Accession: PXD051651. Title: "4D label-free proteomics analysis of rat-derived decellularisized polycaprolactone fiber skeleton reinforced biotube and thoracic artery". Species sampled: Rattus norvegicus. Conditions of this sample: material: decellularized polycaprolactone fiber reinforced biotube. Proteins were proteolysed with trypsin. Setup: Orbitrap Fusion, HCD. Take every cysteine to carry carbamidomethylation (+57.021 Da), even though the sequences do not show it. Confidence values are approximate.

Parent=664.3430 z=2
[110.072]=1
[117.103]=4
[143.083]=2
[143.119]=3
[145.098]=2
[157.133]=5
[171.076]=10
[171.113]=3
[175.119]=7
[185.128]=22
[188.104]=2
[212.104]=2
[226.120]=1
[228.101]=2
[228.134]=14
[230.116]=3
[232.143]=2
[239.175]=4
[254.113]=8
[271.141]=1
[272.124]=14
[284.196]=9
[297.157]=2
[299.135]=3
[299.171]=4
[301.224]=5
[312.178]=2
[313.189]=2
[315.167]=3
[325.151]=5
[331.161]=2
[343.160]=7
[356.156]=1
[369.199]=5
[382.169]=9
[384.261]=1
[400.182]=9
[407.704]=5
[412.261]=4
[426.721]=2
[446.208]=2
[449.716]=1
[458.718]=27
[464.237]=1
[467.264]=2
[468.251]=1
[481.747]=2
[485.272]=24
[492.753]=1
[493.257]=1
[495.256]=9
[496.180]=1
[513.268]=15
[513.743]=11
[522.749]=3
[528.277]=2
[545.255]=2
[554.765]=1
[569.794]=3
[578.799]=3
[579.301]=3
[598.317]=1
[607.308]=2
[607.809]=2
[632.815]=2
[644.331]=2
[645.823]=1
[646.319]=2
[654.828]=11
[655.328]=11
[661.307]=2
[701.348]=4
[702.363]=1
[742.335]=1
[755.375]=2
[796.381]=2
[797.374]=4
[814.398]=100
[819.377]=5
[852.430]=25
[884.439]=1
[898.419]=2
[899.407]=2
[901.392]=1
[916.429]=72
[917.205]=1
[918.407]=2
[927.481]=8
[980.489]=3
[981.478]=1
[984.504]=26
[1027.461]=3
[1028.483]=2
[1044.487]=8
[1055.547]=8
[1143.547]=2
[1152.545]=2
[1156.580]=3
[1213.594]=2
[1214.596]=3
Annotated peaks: 143.119 is internal AV-CO; 157.133 is a(2); 171.113 is internal AV; 175.119 is y(1); 185.128 is b(2); 226.120 is internal QP; 228.134 is internal VQ; 232.143 is y(2); 284.196 is b(3); 299.171 is internal AVQ; 331.161 is y(6)²⁺; 384.261 is a(4); 412.261 is b(4); 426.721 is y(9)-CH4SO²⁺; 449.716 is y(9)-H2O²⁺; 458.718 is y(9)²⁺; 513.743 is y(10)-H2O²⁺; 522.749 is y(10)²⁺; 655.328 is p-H2O²⁺; 661.307 is y(6); 755.375 is y(8)-CH4SO; 819.377 is y(8); 852.430 is y(9)-CH4SO; 898.419 is y(9)-H2O; 899.407 is y(9)-NH3; 916.429 is y(9); 980.489 is y(10)-CH4SO; 1027.461 is y(10)-NH3; 1044.487 is y(10); 1143.547 is y(11); 1214.596 is y(12)
Putative peptide: IAVQPGTM[+15.9949]GPQGR (near certain, 99%)
PTMs: oxidation on M8 | Molecular formula: C55H94N18O18S | Mass error: +0.0 ppm | Share of listed intensity explained: 40% | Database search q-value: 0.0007 | Observed mass: 1326.671 Da | Residues the ladder does not order: G6-T7, M8-Q11